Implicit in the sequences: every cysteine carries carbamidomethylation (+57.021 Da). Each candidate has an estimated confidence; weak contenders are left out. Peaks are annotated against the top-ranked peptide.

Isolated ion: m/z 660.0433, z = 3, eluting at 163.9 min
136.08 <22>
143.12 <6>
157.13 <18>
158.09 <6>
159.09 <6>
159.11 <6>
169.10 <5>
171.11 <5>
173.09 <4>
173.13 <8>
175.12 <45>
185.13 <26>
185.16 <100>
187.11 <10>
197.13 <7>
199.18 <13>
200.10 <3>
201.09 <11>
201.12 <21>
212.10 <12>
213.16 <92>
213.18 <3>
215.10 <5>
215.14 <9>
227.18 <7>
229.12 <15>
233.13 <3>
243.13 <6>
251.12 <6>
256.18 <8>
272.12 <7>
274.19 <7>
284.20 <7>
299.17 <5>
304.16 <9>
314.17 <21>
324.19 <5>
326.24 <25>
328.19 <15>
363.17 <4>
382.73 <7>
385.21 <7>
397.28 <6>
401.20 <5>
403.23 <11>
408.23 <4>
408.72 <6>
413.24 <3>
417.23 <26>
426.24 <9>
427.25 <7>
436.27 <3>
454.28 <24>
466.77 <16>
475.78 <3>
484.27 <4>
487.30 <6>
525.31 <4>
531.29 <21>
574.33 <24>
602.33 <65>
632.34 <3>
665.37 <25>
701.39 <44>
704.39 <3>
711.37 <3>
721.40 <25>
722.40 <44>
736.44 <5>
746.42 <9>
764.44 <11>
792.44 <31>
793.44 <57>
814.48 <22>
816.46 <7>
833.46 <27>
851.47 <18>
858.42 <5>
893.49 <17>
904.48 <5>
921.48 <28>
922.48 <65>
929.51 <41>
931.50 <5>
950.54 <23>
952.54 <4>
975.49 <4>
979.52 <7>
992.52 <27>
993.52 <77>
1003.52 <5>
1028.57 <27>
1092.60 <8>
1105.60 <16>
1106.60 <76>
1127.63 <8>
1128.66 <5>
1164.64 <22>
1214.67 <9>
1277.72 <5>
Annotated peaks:
158.09  y1-NH3
175.12  y1
256.18  b2
284.20  int LVA
299.17  int VAQ
304.16  y2
314.17  int VVD
324.19  b6-H2O^2
328.19  int VDL
382.73  b7^2
401.20  int SVVD
403.23  y3
417.23  b8-H2O^2
426.24  b8^2
427.25  int VVDL
436.27  b4-H2O
454.28  b4
466.77  b9-H2O^2
475.78  b9^2
525.31  b10^2
531.29  y4
602.33  y5
665.37  b6
701.39  y6
764.44  b7
814.48  y7
833.46  b8-H2O
851.47  b8
929.51  y8
950.54  b9
1028.57  y9
1164.64  b11
1214.67  y11
1277.72  b12
Rank 1: RVPTPNVSVVDLVAQVER
Estimated confidence: 99%
Modified residues: none; Molecular formula: C86H148N26O27; Calculated mass: 1977.1007 Da; Mass error: +3.7 ppm; Explained intensity: 36%; Cleavages seen: 14 of 17; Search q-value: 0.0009; Observed mass: 1977.108 Da; Residues the ladder does not order: R1-V2, P3-T4, P5-N6

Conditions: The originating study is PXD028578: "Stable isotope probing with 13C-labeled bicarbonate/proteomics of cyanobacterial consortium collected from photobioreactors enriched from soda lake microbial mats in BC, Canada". Sample conditions: organism: cyanobacterial consortium (Candidatus Phormidium alkaliphilum with heterotrophic bacteria); material: cell pellet; treatment: 13C-bicarbonate (2% 13C); setting: stirred photobioreactor, 16:8 h light:dark. The enzyme used for digestion was trypsin. MS2 spectra: HCD, acquired on Q Exactive.